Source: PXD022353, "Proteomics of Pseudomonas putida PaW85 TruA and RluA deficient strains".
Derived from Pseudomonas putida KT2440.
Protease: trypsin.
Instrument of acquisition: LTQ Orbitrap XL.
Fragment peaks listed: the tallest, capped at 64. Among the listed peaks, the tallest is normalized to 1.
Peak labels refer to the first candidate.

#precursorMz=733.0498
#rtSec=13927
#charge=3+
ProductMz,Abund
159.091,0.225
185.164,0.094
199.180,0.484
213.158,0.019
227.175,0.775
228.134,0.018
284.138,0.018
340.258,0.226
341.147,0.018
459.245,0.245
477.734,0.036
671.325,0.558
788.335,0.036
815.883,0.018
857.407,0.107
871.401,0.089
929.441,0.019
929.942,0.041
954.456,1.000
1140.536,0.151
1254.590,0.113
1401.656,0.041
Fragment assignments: y3 = 459.245 | y5 = 671.325 | y6 = 857.407 | y7 = 954.456 | y7++ = 477.734 | y8 = 1140.536 | y9 = 1254.590 | y10 = 1401.656 | y13++ = 815.883 | y15++ = 929.441 | b2 = 227.175 | b3 = 340.258 | y14-NH3++ = 871.401 | a2 = 199.180 | internal-IV-CO = 185.164 | internal-IV = 213.158 | internal-VQ = 228.134 | internal-WP = 284.138 | immonium W = 159.091 | y15++ isotope = 929.942
Leading candidate: LLIVQGTAFNWPWPDHFR
Match probability: 0.99
Modifications: none
Molecular formula: C107H149N27O24
Precursor mass error: +0.3 ppm
Backbone bonds with an ion: 10 of 17
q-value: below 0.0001
Source protein: Glutamate-pyruvate aminotransferase AlaA (alaA, Q88LQ7)
Residues: 360-377
Species: Pseudomonas putida
Measured neutral mass: 2196.128 Da